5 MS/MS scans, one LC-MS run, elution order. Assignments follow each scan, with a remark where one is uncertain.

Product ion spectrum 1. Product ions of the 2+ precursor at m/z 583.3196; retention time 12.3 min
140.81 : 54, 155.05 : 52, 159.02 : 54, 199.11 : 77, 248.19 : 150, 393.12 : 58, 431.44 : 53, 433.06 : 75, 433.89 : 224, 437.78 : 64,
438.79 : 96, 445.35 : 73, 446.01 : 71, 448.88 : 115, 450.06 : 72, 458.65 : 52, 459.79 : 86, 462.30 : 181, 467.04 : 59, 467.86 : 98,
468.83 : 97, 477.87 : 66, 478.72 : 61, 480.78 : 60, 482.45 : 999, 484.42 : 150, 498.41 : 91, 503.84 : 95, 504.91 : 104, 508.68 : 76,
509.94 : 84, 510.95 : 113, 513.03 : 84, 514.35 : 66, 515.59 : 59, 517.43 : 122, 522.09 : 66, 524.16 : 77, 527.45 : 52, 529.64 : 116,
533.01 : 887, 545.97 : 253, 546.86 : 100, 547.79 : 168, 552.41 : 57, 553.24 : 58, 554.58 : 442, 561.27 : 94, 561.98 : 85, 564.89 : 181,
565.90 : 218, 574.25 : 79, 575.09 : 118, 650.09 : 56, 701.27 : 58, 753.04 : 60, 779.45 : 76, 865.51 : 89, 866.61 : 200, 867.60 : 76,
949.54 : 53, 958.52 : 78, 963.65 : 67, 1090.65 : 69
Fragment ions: no assignments
Interpretation: not identified
Observed mass: 1164.625 Da

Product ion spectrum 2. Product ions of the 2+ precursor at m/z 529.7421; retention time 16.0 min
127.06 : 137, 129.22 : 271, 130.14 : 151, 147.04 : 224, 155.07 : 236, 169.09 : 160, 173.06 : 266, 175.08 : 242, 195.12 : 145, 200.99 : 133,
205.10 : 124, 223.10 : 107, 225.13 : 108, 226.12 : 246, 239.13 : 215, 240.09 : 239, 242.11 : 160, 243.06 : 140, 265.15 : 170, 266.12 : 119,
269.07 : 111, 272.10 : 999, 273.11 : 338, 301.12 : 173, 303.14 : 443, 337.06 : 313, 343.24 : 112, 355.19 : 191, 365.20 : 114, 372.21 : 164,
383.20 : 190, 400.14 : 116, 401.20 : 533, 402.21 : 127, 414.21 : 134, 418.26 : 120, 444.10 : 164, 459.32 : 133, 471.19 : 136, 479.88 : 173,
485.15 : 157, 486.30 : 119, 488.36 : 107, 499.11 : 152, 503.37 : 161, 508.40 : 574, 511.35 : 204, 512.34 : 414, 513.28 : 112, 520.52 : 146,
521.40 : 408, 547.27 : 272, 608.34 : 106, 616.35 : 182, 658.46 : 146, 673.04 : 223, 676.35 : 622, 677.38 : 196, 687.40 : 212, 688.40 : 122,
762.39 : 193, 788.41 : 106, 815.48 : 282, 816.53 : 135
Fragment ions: 155.07 is a2, 175.08 is y1, 303.14 is y2, 365.20 is b4-H2O, 383.20 is b4, 401.20 is y3-NH3, 402.21 is y3-NH3+i, 418.26 is y3, 512.34 is b5, 513.28 is b5+i, 547.27 is y4, 676.35 is y5, 677.38 is y5+i
Interpretation: (pyro)-QATVEEDQR
Chance of being right: 55%
Other candidates: other [45%]
Observed mass: 1057.470 Da

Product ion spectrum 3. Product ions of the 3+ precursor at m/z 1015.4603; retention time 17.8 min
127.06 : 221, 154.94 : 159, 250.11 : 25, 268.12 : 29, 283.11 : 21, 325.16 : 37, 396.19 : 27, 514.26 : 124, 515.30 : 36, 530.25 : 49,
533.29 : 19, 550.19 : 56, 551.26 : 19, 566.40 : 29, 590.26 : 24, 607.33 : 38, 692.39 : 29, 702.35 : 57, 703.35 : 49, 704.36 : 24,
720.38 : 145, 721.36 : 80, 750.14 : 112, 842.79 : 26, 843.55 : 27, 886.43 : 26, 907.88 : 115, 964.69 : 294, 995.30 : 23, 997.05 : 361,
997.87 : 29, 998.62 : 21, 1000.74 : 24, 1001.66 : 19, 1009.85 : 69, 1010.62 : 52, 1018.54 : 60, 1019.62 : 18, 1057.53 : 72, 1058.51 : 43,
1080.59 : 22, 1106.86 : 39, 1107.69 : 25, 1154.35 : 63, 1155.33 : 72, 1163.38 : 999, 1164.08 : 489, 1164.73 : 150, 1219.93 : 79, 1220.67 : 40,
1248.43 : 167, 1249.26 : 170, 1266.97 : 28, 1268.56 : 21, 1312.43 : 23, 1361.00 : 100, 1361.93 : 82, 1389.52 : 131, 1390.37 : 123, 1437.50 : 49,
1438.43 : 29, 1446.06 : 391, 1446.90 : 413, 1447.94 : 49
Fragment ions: no assignments
Interpretation: unidentified
Observed mass: 3043.359 Da

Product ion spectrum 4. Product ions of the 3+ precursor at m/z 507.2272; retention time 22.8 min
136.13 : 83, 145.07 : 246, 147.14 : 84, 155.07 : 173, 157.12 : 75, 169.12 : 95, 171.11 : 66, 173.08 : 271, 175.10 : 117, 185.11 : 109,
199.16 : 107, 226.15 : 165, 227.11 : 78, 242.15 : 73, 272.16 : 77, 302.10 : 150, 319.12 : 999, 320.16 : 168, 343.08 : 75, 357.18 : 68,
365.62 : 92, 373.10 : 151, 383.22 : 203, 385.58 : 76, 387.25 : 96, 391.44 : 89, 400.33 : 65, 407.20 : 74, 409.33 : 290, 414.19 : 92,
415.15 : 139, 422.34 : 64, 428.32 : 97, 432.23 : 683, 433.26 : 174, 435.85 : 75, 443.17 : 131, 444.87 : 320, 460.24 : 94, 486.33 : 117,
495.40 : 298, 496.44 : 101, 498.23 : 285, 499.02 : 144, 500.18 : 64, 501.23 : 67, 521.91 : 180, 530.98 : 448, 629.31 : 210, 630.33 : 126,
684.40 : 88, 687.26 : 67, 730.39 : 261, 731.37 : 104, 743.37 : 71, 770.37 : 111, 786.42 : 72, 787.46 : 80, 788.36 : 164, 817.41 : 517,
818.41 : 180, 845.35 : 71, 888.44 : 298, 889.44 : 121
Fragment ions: no assignments
Interpretation: no reliable match
Observed mass: 1518.660 Da

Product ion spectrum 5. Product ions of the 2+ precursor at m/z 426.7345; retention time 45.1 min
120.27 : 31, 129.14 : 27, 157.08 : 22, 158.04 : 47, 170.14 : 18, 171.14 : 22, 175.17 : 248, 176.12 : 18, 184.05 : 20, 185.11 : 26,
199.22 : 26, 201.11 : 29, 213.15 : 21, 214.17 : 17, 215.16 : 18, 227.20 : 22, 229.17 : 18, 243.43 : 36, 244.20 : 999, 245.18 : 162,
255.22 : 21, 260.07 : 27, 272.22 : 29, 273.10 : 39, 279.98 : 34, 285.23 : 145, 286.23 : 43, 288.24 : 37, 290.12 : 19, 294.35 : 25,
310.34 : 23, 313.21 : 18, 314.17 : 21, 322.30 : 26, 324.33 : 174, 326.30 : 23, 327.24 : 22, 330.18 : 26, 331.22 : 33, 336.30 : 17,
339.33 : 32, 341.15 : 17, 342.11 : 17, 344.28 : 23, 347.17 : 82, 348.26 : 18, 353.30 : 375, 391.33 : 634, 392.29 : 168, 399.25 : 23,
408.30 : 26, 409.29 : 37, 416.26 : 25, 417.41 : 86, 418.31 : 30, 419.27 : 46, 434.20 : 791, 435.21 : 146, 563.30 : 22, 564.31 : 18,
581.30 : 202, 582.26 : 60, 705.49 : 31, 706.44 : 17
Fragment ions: 120.27 is immonium F, 175.17 is y1, 227.20 is b2-NH3, 244.20 is b2, 288.24 is y2, 314.17 is b3-NH3, 331.22 is b3
Interpretation: KDSSFIR
Chance of being right: 35%
Other candidates: other [65%]
Observed mass: 851.454 Da

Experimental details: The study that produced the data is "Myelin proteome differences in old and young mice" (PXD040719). The sample was obtained from Mus musculus. The study asks how the peripheral nerve myelin proteome changes with ageing in mice. Myelin fractions were isolated from pooled sciatic nerves of young (2-3 months) and old (18 months) mice, with three pools per age, and analysed by label-free proteomics. Conditions of this sample: strain: C57BL/6J; material: sciatic nerve myelin fraction (pooled nerves); extract: myelin isolated by sucrose gradient ultracentrifugation. Enzymatic digestion was performed using trypsin. MS/MS on Orbitrap Fusion Lumos, fragmentation by HCD. Fragment m/z values are accurate only to about 0.5.